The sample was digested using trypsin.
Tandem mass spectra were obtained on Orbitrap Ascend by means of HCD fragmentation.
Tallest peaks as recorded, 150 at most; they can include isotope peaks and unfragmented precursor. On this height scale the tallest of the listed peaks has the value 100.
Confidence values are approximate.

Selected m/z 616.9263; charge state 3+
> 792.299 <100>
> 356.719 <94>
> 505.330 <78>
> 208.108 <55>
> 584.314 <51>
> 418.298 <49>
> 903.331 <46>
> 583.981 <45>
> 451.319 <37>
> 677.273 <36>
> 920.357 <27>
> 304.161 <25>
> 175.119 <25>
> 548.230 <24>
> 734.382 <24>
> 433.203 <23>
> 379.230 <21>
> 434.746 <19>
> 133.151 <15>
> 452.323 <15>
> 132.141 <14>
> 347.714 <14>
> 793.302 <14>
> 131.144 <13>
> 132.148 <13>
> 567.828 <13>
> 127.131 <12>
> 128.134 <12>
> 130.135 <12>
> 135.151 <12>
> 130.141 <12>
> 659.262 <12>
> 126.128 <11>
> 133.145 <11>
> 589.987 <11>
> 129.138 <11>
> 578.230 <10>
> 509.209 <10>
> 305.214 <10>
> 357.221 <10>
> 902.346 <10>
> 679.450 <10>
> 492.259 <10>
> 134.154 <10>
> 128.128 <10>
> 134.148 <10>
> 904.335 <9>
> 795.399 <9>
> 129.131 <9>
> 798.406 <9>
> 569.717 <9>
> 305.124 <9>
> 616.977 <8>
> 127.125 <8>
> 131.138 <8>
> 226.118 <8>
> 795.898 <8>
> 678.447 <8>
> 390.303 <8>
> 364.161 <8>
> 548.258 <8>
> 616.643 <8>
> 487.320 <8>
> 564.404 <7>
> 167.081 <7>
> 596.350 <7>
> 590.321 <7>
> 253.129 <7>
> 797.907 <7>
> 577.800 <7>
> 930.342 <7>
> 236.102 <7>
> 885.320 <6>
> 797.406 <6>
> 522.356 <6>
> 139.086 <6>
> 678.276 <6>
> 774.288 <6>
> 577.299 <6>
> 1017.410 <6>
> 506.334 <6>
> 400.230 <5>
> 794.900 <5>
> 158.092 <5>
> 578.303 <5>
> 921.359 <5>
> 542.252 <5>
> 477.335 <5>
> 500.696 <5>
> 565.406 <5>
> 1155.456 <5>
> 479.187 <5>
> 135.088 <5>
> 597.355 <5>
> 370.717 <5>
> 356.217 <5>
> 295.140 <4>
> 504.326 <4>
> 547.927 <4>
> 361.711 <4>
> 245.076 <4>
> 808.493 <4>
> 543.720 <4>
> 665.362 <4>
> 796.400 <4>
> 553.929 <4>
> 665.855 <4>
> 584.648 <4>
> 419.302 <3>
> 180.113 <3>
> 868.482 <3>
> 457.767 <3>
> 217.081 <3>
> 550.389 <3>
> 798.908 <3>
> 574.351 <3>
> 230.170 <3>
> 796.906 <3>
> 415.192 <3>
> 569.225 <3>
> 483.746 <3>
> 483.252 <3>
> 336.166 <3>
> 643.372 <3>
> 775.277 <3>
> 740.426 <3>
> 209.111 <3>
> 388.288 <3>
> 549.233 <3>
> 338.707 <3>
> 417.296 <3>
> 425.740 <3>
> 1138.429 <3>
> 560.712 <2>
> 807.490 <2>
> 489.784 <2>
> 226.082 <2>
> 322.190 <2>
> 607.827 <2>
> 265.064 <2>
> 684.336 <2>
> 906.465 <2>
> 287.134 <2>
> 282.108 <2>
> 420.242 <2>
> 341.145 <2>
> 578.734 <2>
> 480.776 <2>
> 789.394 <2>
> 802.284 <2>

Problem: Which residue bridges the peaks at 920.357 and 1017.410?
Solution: Observed difference: 97.053. Matching residue: proline (P). Residue mass: 97.053.

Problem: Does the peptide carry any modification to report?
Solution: Yes. To be listed: a TMTpro tag on the N-terminus, carbamidomethylation on C3 and phosphorylation on S4.

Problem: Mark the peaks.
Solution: [(175.119, "y1"), (304.161, "y2"), (433.203, "y3"), (548.230, "y4"), (677.273, "y5"), (792.299, "y6"), (920.357, "y7"), (1017.410, "y8"), (509.209, "y8²⁺"), (418.298, "b1"), (505.330, "b2"), (665.362, "b3"), (158.092, "y1-NH3"), (287.134, "y2-NH3"), (415.192, "y3-H2O"), (659.262, "y5-H2O"), (774.288, "y6-H2O"), (775.277, "y6-NH3"), (902.346, "y7-H2O"), (903.331, "y7-NH3"), (500.696, "y8-NH3²⁺"), (543.720, "y9-H3PO4²⁺"), (487.320, "b2-H2O"), (734.382, "b4-H3PO4"), (390.303, "a1"), (477.335, "a2"), (217.081, "int(DE-CO)"), (226.118, "int(PQ)"), (245.076, "int(DE)"), (341.145, "int(PQD)"), (305.214, "whole tag"), (126.128, "tag reporter"), (127.125, "tag reporter"), (127.131, "tag reporter"), (128.128, "tag reporter"), (128.134, "tag reporter"), (129.131, "tag reporter"), (129.138, "tag reporter"), (130.135, "tag reporter"), (130.141, "tag reporter"), (131.138, "tag reporter"), (131.144, "tag reporter"), (132.141, "tag reporter"), (132.148, "tag reporter"), (133.145, "tag reporter"), (133.151, "tag reporter"), (134.148, "tag reporter"), (134.154, "tag reporter"), (135.151, "tag reporter"), (419.302, "b1 13C"), (506.334, "b2 13C"), (549.233, "y4 13C"), (678.276, "y5 13C"), (793.302, "y6 13C"), (904.335, "y7-NH3 13C"), (921.359, "y7 13C")]

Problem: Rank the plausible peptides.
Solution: (+304.21)-LSC(+57.02)S(+79.97)PQDEDEER - 0.99

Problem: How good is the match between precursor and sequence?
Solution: Calc. m/z 616.9263, error +0.1 ppm.